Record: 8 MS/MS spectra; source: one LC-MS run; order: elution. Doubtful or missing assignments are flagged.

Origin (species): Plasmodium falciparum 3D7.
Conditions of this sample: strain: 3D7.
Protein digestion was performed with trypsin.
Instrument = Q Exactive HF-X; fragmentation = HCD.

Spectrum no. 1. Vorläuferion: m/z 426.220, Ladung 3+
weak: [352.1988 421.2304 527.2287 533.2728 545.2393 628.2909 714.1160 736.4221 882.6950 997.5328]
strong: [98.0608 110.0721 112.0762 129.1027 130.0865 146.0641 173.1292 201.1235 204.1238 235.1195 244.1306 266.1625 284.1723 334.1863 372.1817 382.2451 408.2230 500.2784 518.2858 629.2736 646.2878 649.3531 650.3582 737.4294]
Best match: [Acetyl]-MDKQTLPHHK
Confidence in the match: fairly confident
Molecular formula: C55H89N17O16S; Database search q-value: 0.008; Protein: 40S ribosomal protein S10, putative (PF3D7_0719700, Q8IBQ5); Protein's organism: Plasmodium falciparum
Fragment annotation:
- 129.10: y1-18
- 518.29: y4
- 110.07: imm. H
- 284.17: y2
- 146.06: a1
- 266.16: y2-18
- 130.09: y1-17
- 646.29: b5
- 372.18: internal PHH
- 545.24: b4
- 421.23: y3
- 527.23: b4-18

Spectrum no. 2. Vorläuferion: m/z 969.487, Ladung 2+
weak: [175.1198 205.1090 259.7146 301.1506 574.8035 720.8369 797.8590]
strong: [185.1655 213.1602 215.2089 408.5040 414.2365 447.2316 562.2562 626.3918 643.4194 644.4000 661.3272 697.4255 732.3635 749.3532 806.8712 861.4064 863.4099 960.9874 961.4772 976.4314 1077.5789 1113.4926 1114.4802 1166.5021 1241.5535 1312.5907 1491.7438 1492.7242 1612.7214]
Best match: no confident match

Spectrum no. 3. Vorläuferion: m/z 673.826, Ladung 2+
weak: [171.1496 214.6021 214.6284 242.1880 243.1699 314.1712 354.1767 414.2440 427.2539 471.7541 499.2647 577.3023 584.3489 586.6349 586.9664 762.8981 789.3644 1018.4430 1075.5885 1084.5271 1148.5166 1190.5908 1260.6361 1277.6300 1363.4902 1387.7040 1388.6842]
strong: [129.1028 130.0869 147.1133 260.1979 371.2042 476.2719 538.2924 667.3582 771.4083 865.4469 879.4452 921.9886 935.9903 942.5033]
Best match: not identified

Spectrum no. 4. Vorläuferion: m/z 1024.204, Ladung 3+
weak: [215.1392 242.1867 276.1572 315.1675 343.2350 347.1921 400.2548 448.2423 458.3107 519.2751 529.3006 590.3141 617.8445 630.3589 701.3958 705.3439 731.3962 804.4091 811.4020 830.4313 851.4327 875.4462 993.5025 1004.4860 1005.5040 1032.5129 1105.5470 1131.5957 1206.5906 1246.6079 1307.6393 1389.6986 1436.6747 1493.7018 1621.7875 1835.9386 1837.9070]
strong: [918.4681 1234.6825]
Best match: none found

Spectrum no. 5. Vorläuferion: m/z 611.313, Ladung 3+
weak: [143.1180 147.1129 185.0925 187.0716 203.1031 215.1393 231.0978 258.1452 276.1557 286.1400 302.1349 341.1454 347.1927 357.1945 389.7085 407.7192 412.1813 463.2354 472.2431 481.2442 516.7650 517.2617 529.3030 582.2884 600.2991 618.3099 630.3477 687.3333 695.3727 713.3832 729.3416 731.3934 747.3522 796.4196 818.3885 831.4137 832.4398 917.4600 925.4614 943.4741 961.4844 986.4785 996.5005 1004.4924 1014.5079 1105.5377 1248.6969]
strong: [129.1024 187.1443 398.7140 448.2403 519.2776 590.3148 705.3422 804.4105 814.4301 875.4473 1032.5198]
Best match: unidentified

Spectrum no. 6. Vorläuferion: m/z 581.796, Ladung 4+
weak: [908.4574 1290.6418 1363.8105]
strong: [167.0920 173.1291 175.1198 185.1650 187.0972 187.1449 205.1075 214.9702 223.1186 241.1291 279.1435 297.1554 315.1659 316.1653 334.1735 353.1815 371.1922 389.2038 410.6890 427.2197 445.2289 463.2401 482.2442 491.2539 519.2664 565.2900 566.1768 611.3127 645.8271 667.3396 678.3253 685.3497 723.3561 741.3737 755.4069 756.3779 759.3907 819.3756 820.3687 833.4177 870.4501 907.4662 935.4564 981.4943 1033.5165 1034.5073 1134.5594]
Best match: unassigned

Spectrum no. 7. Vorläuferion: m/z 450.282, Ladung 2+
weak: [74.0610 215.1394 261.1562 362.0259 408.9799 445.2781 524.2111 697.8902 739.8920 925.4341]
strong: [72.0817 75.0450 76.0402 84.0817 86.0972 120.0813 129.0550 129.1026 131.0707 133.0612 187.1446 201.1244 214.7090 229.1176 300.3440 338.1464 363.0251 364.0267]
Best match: DLLLAINK
Confidence in the match: tentative
Fragment annotation:
- 86.10: imm. L/I
- 201.12: a2
- 129.10: y1-18
- 229.12: b2
- 84.08: imm. K-17
- 445.28: y4
- 261.16: y2

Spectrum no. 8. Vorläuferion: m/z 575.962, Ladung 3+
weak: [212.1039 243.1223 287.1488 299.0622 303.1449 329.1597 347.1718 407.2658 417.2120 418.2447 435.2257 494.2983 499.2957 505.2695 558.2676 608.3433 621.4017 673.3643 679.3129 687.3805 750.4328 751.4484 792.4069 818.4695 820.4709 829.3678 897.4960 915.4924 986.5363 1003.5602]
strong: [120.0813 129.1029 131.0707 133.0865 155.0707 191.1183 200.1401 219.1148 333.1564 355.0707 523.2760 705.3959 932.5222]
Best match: NIKDEDNFETIFLK
Confidence in the match: leaning
Fragment annotation:
- 120.08: imm. F
- 200.14: a2
- 129.10: y1-18
- 621.40: y5
- 407.27: y3
- 750.43: y6
- 829.37: b7
- 897.50: y7